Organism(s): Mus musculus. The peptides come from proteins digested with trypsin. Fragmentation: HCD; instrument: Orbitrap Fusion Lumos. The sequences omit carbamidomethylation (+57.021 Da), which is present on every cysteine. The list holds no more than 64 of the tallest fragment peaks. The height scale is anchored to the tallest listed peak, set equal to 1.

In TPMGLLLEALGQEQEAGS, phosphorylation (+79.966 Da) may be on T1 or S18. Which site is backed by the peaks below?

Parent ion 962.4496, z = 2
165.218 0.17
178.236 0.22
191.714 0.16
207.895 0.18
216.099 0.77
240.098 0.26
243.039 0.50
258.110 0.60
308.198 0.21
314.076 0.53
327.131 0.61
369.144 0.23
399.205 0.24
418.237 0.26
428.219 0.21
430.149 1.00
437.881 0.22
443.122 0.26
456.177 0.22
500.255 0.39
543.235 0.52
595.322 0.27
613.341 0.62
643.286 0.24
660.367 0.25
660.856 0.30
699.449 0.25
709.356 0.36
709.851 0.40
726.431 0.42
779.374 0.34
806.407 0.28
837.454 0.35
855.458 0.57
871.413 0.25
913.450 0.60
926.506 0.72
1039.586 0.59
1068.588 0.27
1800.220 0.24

It is S18, and not T1, that fits b6 at 613.341, b9 at 926.506 and b10 at 1039.586. S18 is the modified position, so the peptide reads TPMGLLLEALGQEQEAGS(+79.97).

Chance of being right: 0.99
Assignments:
216.099,y3-H3PO4
240.098,QE-H2O internal
243.039,y2
258.110,QE internal
314.076,y3
399.205,PMGL internal
428.219,LGQE internal
443.122,y4
500.255,b5
595.322,b6-H2O
613.341,b6
726.431,b7
837.454,b8-H2O
855.458,b8
913.450,p-H3PO4++
926.506,b9
1039.586,b10